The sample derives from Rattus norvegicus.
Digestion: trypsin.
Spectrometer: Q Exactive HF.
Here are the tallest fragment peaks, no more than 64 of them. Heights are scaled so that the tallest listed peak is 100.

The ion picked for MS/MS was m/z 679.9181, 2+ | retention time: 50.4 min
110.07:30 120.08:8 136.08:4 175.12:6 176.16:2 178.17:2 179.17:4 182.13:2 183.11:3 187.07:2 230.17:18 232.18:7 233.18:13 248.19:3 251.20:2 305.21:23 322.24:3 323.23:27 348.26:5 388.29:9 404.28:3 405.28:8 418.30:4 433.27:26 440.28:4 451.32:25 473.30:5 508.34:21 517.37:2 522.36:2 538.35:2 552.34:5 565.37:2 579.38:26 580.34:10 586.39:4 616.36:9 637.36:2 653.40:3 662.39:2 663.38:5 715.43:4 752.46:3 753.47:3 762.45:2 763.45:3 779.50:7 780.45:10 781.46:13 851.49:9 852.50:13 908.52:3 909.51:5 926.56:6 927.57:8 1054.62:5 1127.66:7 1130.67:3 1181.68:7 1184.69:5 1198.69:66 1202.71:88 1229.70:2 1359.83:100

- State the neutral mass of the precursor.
  1357.822 Da, the result of (m/z minus 1.00728) times 2.

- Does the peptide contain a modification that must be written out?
  Yes, modified as follows: a TMTpro tag on the N-terminus and a TMTpro tag on K7.

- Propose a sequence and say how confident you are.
  (tmtpro)-QFTVAGK(tmtpro) - fairly confident

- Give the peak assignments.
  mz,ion
579.38,y3
433.27,b1
451.32,y1
305.21,tag ion
508.34,y2
580.34,b2
780.45,b4
851.49,b5
405.28,a1
120.08,F immonium
779.50,y5
926.56,y6
663.38,b3-H2O
552.34,a2
653.40,a3
908.52,b6
752.46,a4
762.45,b4-H2O

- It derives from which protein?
  Trafficking protein particle complex subunit 14 (Trappc14, A0A0G2KAX2), residues 229 to 235; number of other genes with the same peptide: 1.